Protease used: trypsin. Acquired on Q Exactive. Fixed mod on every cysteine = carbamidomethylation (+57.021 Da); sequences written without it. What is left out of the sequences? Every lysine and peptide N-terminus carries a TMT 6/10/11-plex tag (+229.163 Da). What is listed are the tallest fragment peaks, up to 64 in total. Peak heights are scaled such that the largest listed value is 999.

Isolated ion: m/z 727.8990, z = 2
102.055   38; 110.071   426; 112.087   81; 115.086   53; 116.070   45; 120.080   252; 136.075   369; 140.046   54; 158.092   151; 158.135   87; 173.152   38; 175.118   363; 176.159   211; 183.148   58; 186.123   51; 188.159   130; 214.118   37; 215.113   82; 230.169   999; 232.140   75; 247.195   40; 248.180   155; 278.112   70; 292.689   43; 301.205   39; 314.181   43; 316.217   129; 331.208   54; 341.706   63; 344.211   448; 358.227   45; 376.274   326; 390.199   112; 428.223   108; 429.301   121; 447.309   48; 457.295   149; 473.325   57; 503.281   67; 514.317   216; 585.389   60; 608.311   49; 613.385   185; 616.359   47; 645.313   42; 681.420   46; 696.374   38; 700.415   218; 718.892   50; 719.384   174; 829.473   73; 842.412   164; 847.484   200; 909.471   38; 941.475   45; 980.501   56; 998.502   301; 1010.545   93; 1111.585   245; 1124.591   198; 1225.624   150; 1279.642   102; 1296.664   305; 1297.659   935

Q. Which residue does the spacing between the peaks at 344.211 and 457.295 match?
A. Observed 113.084, residue mass 113.084, matched to leucine or isoleucine (L/I).

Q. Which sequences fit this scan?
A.
  NLGVSFYNVGR - secure

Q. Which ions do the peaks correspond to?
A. 175.12 -> y1, 232.14 -> y2, 331.21 -> y3, 608.31 -> y5, 842.41 -> y7, 941.48 -> y8, 998.50 -> y9, 1111.59 -> y10, 344.21 -> b1, 457.30 -> b2, 514.32 -> b3, 613.39 -> b4, 700.42 -> b5, 847.48 -> b6, 1010.55 -> b7, 1124.59 -> b8, 158.09 -> y1-NH3, 215.11 -> y2-NH3, 314.18 -> y3-NH3, 428.22 -> y4-NH3, 829.47 -> b6-H2O, 316.22 -> a1, 429.30 -> a2, 585.39 -> a4, 718.89 -> parent-H2O^2, 719.38 -> parent-NH3^2, 186.12 -> internal NV-CO, 214.12 -> internal NV, 278.11 -> internal YN, 112.09 -> imm(R-NH3), 120.08 -> imm(F), 136.08 -> imm(Y), 230.17 -> whole tag

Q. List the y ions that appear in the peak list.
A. y1, y2, y3, y5, y7, y8, y9 and y10.

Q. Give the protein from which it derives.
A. GDP-fucose transporter 1 (slc35c1, A7S1L6), residues 108 to 118.

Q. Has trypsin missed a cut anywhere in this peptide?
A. None present.